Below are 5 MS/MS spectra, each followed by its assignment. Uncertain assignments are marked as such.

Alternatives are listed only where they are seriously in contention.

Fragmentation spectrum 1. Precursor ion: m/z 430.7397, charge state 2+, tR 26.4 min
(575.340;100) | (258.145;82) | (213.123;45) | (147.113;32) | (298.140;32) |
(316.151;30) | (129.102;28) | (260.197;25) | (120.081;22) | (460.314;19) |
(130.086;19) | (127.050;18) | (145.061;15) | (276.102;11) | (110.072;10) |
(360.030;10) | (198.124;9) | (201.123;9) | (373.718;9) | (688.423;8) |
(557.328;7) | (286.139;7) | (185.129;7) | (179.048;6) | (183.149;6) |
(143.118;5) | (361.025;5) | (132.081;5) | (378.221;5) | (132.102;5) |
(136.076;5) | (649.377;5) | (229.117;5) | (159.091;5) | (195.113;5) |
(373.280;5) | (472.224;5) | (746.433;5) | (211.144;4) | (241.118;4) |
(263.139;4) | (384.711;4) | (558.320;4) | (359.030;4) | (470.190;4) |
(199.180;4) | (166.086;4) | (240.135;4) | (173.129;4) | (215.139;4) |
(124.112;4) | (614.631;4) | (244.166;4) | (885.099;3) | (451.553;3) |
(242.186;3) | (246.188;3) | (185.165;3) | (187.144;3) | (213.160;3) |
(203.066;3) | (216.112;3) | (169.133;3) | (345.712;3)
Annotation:
  147.113 y1 +K
  260.197 y2 +I
  373.280 y3 +L
  460.314 y4 +S
  575.340 y5 +D
  688.423 y6 +I
  286.139 b2 +(+57.02)-DI
  129.102 y1-H2O
  130.086 y1-NH3
  242.186 y2-H2O
  557.328 y5-H2O
  470.190 b4-H2O
  145.061 a1
  258.145 a2
  173.129 internal-SL-CO
  201.123 internal-SL
  203.066 internal-DS
  229.117 internal-ID
  298.140 internal-IDS-H2O
  316.151 internal-IDS
Leading candidate: (+57.02)-DIDSLIK - 0.45 or D(+57.02)IDSLIK - 0.45
The site of the modification is ambiguous.
Taxon: Saccharomyces cerevisiae

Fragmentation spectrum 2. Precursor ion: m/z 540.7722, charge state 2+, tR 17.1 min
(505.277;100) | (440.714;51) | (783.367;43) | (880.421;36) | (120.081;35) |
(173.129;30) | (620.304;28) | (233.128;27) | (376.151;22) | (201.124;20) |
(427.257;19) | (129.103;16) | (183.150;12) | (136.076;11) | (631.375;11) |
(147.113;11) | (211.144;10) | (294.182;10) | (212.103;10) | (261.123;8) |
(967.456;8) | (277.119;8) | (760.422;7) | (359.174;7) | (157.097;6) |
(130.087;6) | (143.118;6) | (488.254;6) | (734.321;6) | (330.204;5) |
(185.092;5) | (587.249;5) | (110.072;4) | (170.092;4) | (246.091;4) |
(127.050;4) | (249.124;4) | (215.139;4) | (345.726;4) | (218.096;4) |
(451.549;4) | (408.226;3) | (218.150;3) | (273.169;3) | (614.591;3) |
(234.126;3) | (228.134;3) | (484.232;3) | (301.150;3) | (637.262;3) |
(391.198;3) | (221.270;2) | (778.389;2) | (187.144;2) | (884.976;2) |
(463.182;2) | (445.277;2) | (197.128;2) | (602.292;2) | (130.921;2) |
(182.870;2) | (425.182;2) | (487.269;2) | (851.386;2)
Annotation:
  147.113 y1 +K
  294.182 y2 +F
  408.226 y3 +N
  505.277 y4 +P
  620.304 y5 +D
  783.367 y6 +Y
  880.421 y7 +P
  440.714 y7²⁺
  967.456 y8 +S
  484.232 y8²⁺
  201.124 b2 +IS
  129.103 y1-H2O
  130.087 y1-NH3
  391.198 y3-NH3
  487.269 y4-H2O
  488.254 y4-NH3
  602.292 y5-H2O
  173.129 a2
  157.097 internal-SP-CO
  185.092 internal-SP
  212.103 internal-PN
  233.128 internal-PY-CO
  261.123 internal-PY
  359.174 internal-PNF
  376.151 internal-PYD
  463.182 internal-SPYD
  587.249 internal-PYDPN
  120.081 Imm-F
  136.076 Imm-Y
Leading candidate: ISPYDPNFK - 0.99
Modified residues: none; Chemical formula: C51H73N11O15; Backbone bonds with an ion: 8 of 8; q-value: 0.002; Taxon: Saccharomyces cerevisiae; Specificity: one end was not made by the enzyme

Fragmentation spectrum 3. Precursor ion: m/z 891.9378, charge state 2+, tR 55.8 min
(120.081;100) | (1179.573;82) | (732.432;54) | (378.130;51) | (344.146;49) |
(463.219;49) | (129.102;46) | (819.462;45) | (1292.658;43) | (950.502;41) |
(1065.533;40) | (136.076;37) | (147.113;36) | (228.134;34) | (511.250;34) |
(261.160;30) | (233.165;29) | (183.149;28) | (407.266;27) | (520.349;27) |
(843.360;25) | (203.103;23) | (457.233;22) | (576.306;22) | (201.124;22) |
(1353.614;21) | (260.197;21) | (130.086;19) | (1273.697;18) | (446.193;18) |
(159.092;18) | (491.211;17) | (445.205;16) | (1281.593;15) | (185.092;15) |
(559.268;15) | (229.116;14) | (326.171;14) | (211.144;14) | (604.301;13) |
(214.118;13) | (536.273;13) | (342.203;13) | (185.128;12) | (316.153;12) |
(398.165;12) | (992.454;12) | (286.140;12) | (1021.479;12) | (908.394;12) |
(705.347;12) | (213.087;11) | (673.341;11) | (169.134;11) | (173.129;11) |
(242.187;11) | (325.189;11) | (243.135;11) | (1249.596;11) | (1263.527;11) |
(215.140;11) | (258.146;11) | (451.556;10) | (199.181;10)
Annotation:
  147.113 y1 +K
  260.197 y2 +I
  407.266 y3 +F
  520.349 y4 +L
  732.432 y6 +PD
  819.462 y7 +S
  950.502 y8 +M
  1065.533 y9 +D
  1179.573 y10 +N
  1292.658 y11 +L
  378.130 b3 +FN(+0.98)D
  491.211 b4 +L
  604.301 b5 +L
  1263.527 b11
  129.102 y1-H2O
  130.086 y1-NH3
  242.187 y2-H2O
  463.219 a4
  576.306 a5
  185.092 internal-SP
  201.124 internal-DL-CO
  213.087 internal-PD
  228.134 internal-LN
  229.116 internal-DL
  233.165 internal-LF-CO
  261.160 internal-LF
  326.171 internal-PDL
  342.203 internal-DLL
  344.146 internal-N(+0.98)DL
  457.233 internal-N(+0.98)DLL
  120.081 Imm-F
Leading candidate: FN(+0.98)DLLNDMSPDLFIK - 0.98
Modified residues: deamidation on N2; Chemical formula: C81H123N17O26S; Backbone bonds with an ion: 11 of 14; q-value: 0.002; Taxon: Saccharomyces cerevisiae

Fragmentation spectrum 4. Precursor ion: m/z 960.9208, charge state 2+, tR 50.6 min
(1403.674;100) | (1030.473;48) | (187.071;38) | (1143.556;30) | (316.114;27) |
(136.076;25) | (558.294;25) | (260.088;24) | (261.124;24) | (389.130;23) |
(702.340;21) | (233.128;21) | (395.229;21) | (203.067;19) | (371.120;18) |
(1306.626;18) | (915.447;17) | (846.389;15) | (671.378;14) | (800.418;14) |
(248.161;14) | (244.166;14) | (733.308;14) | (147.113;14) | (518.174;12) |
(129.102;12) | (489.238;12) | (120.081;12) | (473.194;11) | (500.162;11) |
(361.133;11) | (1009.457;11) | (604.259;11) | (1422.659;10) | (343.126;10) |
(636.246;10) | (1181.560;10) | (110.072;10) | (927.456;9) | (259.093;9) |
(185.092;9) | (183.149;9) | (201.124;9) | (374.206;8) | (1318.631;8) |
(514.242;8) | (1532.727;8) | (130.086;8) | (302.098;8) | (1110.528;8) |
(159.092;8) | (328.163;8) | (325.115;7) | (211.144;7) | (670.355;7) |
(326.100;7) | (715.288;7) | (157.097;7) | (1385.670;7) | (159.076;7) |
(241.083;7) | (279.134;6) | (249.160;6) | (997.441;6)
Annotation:
  147.113 y1 +K
  248.161 y2 +T
  395.229 y3 +F
  558.294 y4 +Y
  671.378 y5 +L
  800.418 y6 +E
  915.447 y7 +D
  1030.473 y8 +D
  1143.556 y9 +I
  1306.626 y10 +Y
  1403.674 y11 +P
  702.340 y11²⁺
  1532.727 y12 +E
  203.067 b2 +SD
  260.088 b3 +G
  389.130 b4 +E
  518.174 b5 +E
  129.102 y1-H2O
  130.086 y1-NH3
  1385.670 y11-H2O
  371.120 b4-H2O
  500.162 b5-H2O
  361.133 a4
  159.076 internal-GE-CO
  187.071 internal-GE
  233.128 internal-PY-CO
  241.083 internal-EE-H2O
  259.093 internal-EE
  261.124 internal-PY
  302.098 internal-DGE
  316.114 internal-GEE
  374.206 internal-PYI
  489.238 internal-PYID
  604.259 internal-PYIDD
  733.308 internal-PYIDDE
  120.081 Imm-F
  136.076 Imm-Y
Leading candidate: SDGEEPYIDDELYFTK - 0.99
Modified residues: none; Chemical formula: C86H121N17O33; Backbone bonds with an ion: 14 of 15; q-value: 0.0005; Taxon: Saccharomyces cerevisiae; Specificity: one end was not made by the enzyme

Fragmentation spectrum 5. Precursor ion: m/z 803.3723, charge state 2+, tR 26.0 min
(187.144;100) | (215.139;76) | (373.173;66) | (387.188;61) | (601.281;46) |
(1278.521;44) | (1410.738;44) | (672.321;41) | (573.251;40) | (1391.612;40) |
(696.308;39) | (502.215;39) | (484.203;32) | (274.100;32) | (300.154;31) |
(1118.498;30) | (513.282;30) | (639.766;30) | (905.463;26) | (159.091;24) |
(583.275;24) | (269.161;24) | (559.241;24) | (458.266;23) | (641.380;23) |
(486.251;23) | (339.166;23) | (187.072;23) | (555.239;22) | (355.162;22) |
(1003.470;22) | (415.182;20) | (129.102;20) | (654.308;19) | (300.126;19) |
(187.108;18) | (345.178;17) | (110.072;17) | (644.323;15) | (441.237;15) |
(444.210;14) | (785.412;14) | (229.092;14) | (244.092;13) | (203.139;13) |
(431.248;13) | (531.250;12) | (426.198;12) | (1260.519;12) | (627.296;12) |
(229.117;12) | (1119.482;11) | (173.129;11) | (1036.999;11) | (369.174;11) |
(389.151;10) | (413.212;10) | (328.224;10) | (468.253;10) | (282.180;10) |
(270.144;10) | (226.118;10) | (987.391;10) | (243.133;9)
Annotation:
  269.161 y2 +HI
  513.282 y4 +PF
  641.380 y5 +K
  1003.470 y8 +SC(+57.02)D
  1118.498 y9 +D
  1278.521 y10 +C(+57.02)
  639.766 y10²⁺
  1391.612 y11 +L
  696.308 y11²⁺
  215.139 b2 +TI
  328.224 b3 +L
  1260.519 y10-H2O
  187.144 a2
  389.151 internal-LC(+57.02)D
  110.072 Imm-H
Leading candidate: TILC(+57.02)DSC(+57.02)DKPFHI - 0.99
Modified residues: carbamidomethylation on C4 and carbamidomethylation on C7; Chemical formula: C69H108N18O22S2; Backbone bonds with an ion: 7 of 12; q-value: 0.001; Taxon: Saccharomyces cerevisiae; Specificity: one end was not made by the enzyme

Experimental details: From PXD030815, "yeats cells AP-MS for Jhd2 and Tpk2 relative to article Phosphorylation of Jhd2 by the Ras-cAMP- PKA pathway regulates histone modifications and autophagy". The sample was obtained from Saccharomyces cerevisiae. Digest: trypsin. Measured on Q Exactive HF (HCD).